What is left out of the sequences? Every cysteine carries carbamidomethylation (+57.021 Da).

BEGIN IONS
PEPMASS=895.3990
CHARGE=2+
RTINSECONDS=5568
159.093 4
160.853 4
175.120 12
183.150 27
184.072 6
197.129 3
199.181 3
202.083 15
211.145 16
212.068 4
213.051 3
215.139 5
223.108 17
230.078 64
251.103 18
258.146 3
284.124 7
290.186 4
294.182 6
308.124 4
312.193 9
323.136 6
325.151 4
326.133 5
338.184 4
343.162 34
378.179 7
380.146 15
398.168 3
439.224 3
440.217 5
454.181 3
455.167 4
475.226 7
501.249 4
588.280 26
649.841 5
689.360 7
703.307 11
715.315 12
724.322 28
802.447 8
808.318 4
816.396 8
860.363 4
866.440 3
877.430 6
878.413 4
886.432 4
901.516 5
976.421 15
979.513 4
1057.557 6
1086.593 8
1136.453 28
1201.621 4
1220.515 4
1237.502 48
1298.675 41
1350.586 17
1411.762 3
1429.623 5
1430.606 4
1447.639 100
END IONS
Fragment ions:
175.12 y1
338.18 y2
501.25 y3
588.28 y4
703.31 y5
816.40 y6
976.42 y7
1136.45 y8
1237.50 y9
1350.59 y10
1447.64 y11
724.32 y11²⁺
230.08 b2
343.16 b3
440.22 b4
1429.62 y11-H2O
1430.61 y11-NH3
715.32 y11-H2O²⁺
212.07 b2-H2O
213.05 b2-NH3
325.15 b3-H2O
326.13 b3-NH3
202.08 a2
183.15 LP-CO internal
197.13 LT-H2O internal
211.15 LP internal
215.14 LT internal
223.11 SY-CO internal
251.10 SY internal
294.18 PLT-H2O internal
312.19 PLT internal
Peptide call: NDLPLTCCLDSYYR (firm, 99%)
Chemical formula: C76H116N20O26S2; Error: +1.3 ppm; Protein: Tetraspanin (101735959, A0A8R2AGB1); Protein's organism: Bombyx mori; Observed mass: 1788.783 Da; Order not shown by the fragments: N1-D2

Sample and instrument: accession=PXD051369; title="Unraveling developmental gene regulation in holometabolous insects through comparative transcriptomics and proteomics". The biological source of the sample is Bombyx mori. Recorded for this sample: material: whole animal; time: pupa, day 3 post-pupation; stage: pupa. Proteolysis: trypsin. Tandem mass spectra were obtained on Orbitrap Exploris 480 by means of HCD fragmentation.